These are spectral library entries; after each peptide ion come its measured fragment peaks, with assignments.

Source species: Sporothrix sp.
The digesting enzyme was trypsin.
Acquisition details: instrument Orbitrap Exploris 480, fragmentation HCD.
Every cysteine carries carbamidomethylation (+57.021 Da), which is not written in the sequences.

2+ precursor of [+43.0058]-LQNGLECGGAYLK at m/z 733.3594
816.458: 100
1057.607: 76
929.544: 70
169.134: 59
325.188: 48
129.102: 46 = a1
120.081: 39
197.129: 38
1253.722: 32
175.119: 32
136.076: 28 = immonium Y
169.097: 27
147.113: 26 = y1
143.082: 26
1156.677: 26
242.150: 24
229.156: 23
897.411: 23 = y8
1169.666: 21
768.371: 19 = y7
1181.557: 19 = y11
157.134: 19
1040.574: 19
1067.526: 19 = y10
907.467: 18
141.103: 18
262.151: 18
627.373: 16
456.222: 16 = b4
268.167: 16
729.426: 16
230.114: 15
157.096: 15 = b1
214.119: 15
130.086: 14 = y1-NH3
1035.523: 14
244.130: 13
520.303: 13
183.150: 13
211.145: 13
703.373: 13
285.156: 13 = b2
1164.557: 11
590.293: 11
185.128: 11
201.124: 11
226.119: 10
214.154: 10
260.197: 10 = y2
717.346: 10
646.311: 10 = y12-H2O²⁺
244.166: 9
587.285: 9
715.366: 9
155.082: 9
769.385: 9
428.218: 9
228.135: 9
573.308: 9
311.172: 8
1149.574: 8
159.113: 8
438.273: 8
621.324: 8
Reliability: 0.90

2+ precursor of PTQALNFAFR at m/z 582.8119
838.455: 100 = y7
966.514: 88 = y8
1067.563: 74 = y9
171.113: 69 = a2
767.419: 58 = y6
654.335: 49 = y5
199.107: 28 = b2
175.119: 27 = y1
309.155: 26 = b3-H2O
949.490: 24 = y8-NH3
540.293: 20 = y4
181.097: 18 = b2-H2O
230.113: 17 = internal TQ
327.166: 16 = b3
398.203: 14 = b4
393.224: 13 = y3
474.755: 13
1077.546: 10
322.187: 9 = y2
301.150: 9 = internal TQA
637.309: 8 = y5-NH3
305.160: 8 = y2-NH3
1050.544: 7 = y9-NH3
120.081: 7 = immonium F
948.505: 7
200.103: 6 = internal QA
1049.552: 6 = y9-H2O
195.076: 5
1006.510: 5
376.198: 5 = y3-NH3
299.171: 5 = a3
158.092: 5 = y1-NH3
172.110: 5
240.097: 5
126.091: 5
155.081: 4
557.272: 4
228.134: 4 = internal LN
212.103: 4 = internal TQ-H2O
153.102: 4
1023.537: 4
333.155: 4 = internal NFA
262.119: 4 = internal NF
665.304: 4
285.119: 3
446.240: 3 = internal ALNF
750.393: 3 = y6-NH3
198.123: 3
523.266: 3 = y4-NH3
311.133: 3
182.092: 3
283.140: 3 = internal TQA-H2O
821.431: 3 = y7-NH3
370.208: 3 = a4
313.187: 3 = internal QAL
129.066: 3
778.389: 3
410.202: 3
517.272: 3
375.202: 3 = internal LNF
1033.525: 3
234.123: 2 = internal NF-CO
154.097: 2
219.112: 2 = internal FA
Reliability: 0.99